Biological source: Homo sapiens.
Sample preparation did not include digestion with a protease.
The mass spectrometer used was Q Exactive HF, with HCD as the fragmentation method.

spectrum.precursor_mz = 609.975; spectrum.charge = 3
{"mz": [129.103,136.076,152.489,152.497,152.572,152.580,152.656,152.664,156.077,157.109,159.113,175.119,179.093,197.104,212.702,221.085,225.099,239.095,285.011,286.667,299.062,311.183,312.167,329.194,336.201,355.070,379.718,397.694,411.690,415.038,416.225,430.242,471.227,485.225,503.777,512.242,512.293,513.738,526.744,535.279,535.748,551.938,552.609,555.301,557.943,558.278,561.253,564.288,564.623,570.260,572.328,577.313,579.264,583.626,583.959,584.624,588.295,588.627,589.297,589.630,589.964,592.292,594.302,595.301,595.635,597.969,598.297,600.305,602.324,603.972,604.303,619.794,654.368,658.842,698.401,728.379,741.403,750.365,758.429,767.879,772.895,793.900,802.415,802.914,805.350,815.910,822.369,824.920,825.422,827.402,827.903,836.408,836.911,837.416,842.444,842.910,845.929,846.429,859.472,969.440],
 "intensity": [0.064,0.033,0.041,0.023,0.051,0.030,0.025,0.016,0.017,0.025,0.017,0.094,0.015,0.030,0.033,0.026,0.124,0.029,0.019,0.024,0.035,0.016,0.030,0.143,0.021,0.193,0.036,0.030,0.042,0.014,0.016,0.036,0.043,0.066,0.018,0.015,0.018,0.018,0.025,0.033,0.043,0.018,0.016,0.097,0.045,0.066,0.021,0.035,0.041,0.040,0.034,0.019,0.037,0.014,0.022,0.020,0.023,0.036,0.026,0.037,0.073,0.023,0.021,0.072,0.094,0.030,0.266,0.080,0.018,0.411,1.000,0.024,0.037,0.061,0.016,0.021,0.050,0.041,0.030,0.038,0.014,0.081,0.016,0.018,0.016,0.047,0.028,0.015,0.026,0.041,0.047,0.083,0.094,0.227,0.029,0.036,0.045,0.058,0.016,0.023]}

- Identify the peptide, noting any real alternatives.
  HSMRYFFTSVSRPGR
Probability: 0.99

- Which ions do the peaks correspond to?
  imm Y (136.076); y1-H2O (157.109); y1 (175.119); a2 (197.104); b2 (225.099); y5++ (286.667); y3-H2O (311.183); y3-NH3 (312.167); y3 (329.194); y6++ (336.201); y7++ (379.718); b6++ (411.690); y8++ (430.242); b7++ (485.225); y9++ (503.777); b4 (512.242); b8-H2O++ (526.744); y13+++ (535.279); b8++ (535.748); y5-NH3 (555.301); y14+++ (564.288); y14+++ isotope (564.623); b9-H2O++ (570.260); y5 (572.328); y10++ (577.313); b9++ (579.264); p-H2O+++ (603.972); p-NH3+++ (604.303); b10-H2O++ (619.794); y6-NH3 (654.368); y11++ (658.842); y12-NH3++ (728.379); y7-NH3 (741.403); b12++ (750.365); y7 (758.429); y13-NH3++ (793.900); y13++ (802.415); y13++ isotope (802.914); b6-NH3 (805.350); b6 (822.369); b14++ (827.402); b14++ isotope (827.903); y14-NH3++ (837.416); y8-NH3 (842.444); y14++ (845.929); y14++ isotope (846.429); y8 (859.472); b7 (969.440)